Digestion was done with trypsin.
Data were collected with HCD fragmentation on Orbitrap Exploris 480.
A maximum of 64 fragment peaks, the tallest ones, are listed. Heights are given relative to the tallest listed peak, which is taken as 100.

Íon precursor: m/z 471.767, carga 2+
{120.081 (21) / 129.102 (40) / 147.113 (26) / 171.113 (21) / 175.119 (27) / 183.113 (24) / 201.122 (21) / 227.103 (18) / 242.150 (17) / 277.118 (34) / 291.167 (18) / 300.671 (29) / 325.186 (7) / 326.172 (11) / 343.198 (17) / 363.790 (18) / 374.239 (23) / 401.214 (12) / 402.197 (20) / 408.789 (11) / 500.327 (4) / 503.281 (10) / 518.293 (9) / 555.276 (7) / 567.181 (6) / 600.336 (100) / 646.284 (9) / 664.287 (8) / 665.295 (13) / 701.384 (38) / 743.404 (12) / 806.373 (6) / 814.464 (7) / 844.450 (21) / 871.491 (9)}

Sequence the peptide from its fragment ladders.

Precursor m/z 471.767, charge 2+, neutral mass 941.519 Da.

The y series is read from the C-terminus and starts from water plus a proton (19.018):
y1 147.113: +128.095 = K
y3 374.239: +227.126 = perhaps A + R, or L/I + N, or Q + V (order unknown)
y4 503.281: +129.042 = E
y5 600.336: +97.055 = P
y6 701.384: +101.048 = T
y7 814.464: +113.080 = L/I
y8 871.491: +57.027 = G
Final y -> MH+: 71.04 = A

b series, reading in from the N-terminus, initial value a proton (1.007):
b ion 242.150: +241.143 = perhaps L/I + Q (order unknown)
b ion 343.198: +101.048 = T

Reading, N- to C-terminus: AGLTPE[227.126 Da]K (unresolved stretches are given as masses). I and L are not distinguished.

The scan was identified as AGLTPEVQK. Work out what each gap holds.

VQ accounts for the 227.126 gap (calc. 227.127).
Peptide mass: 941.518 Da (calculated).

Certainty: high, 99%
Ion assignments: 147.11 (y(1)), 374.24 (y(3)), 503.28 (y(4)), 600.34 (y(5)), 300.67 (y(5)++), 701.38 (y(6)), 814.46 (y(7)), 871.49 (y(8)), 242.15 (b(3)), 343.20 (b(4)), 129.10 (y(1)-H2O), 325.19 (b(4)-H2O), 171.11 (internal GL), 227.10 (internal PE), 326.17 (internal PEV)